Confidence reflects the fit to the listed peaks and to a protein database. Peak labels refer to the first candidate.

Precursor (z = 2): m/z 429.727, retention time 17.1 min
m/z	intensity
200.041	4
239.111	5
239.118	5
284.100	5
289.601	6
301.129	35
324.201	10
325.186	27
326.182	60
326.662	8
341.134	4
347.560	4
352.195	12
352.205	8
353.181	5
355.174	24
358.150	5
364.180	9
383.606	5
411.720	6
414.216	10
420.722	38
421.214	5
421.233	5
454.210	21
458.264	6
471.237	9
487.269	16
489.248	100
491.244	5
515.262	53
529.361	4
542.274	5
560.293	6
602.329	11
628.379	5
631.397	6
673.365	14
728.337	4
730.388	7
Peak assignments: 239.111 (b3-H2O+) | 301.129 (int(YH)) | 326.182 (y3+) | 326.662 (b6-H2O++) | 352.195 (b4-H2O+) | 353.181 (b4-NH3+) | 355.174 (b7-H2O++) | 358.150 (int(YHG)) | 364.180 (b7++) | 414.216 (int(IYH)) | 420.722 (p-H2O++) | 421.214 (p-NH3++) | 471.237 (y4-H2O+) | 489.248 (y4+) | 515.262 (b5-H2O+) | 602.329 (y5+) | 673.365 (y6+) | 730.388 (y7+)
Proposed peptide: QGAIYHGL
Chance of being right: 99%
Theoretical neutral mass: 857.4396 Da
Cleavages seen: 6 of 7
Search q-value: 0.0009
From protein: Afadin (Afdn, Q9QZQ1)

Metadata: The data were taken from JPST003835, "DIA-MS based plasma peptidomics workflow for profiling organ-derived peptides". Organism(s): Mus musculus. No protease step here; the peptides were measured undigested. Measurements were performed with timsTOF HT as the instrument.